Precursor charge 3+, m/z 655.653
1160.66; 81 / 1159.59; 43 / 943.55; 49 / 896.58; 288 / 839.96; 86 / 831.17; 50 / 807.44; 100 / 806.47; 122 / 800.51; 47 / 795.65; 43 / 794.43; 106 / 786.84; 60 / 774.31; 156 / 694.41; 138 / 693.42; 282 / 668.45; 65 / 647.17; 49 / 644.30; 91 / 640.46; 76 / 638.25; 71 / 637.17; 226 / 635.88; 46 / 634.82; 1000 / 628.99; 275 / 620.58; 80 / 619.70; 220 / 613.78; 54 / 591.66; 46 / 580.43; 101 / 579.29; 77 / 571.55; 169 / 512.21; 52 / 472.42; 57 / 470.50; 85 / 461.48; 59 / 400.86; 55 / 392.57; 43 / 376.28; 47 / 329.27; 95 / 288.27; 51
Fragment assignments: 288.27: y2; 579.29: y4; 693.42: y5; 806.47: y6; 591.66: y9(2+); 329.27: b1; 668.45: b4; 943.55: b6; 1159.59: b8; 580.43: b8(2+); 637.17: b9(2+); 774.31: b11(2+); 571.55: b8-18(2+); 694.41: y5 M+1
Likeliest peptide: (+229.16)-VPLEDC(+57.02)SEINC(+57.02)MIR 90%
Formula: C78[13C]4H138N21[15N]O27S3
Explained intensity: 33%
Backbone bonds with an ion: 9 of 13
From protein: DENN domain-containing protein 3 (DENND3, A2RUS2)
Residues: 1115-1128
Neutral mass: 1963.937 Da
Residues whose order the peaks leave open: P2-E4, S7-E8, I13-R14

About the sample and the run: The sample was taken from Homo sapiens. Experimental condition: run type: fraction series; strain: Jurkat; material: cells; health: T-cell acute lymphoblastic leukemia cell line; time: 4 hours; tmt channels: vehicle (DMSO) x3, ALV1 1 µM, ALV2 1 µM; fraction: 21. Proteolysis: trypsin. Instrument: Orbitrap Fusion Lumos, CID. Fragments were measured at unit resolution, so match them within 0.5 m/z.